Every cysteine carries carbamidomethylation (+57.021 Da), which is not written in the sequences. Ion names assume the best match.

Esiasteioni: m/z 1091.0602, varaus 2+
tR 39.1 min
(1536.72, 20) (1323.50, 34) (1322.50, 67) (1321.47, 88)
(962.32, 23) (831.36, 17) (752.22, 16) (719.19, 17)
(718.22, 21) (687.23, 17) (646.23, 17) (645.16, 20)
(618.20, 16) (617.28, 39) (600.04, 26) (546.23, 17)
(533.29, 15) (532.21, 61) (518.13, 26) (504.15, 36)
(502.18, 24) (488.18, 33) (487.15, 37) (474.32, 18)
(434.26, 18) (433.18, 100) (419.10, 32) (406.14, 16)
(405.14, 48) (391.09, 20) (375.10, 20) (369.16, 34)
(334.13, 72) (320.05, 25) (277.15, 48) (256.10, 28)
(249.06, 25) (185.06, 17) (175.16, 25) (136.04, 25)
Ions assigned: 136.04 (imm Y), 175.16 (y1), 249.06 (a2), 277.15 (b2), 334.13 (b3), 375.10 (y3), 405.14 (a4), 433.18 (b4), 434.26 (b4 iso1), 504.15 (a5), 532.21 (b5), 533.29 (b5 iso1), 617.28 (y5), 618.20 (y5 iso1), 645.16 (b6), 718.22 (y6), 831.36 (y7), 962.32 (y8), 1321.47 (y11), 1322.50 (y11 iso1), 1536.72 (y13)
Putative peptide: LYGVVLSQPMMMITELAER
Chance of being right: 99%
Mods: none | Theoretical neutral mass: 2180.1044 Da | Error: +0.7 ppm | Bonds covered: 12 of 18 | Species: Drosophila melanogaster

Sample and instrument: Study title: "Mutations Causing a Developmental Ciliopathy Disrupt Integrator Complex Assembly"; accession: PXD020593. Species in the dataset: Drosophila melanogaster and Homo sapiens. Experimental condition: strain: S2. Protein digestion was performed with trypsin. Spectra from Orbitrap Fusion. Expect fragment mass errors of up to 0.5 m/z.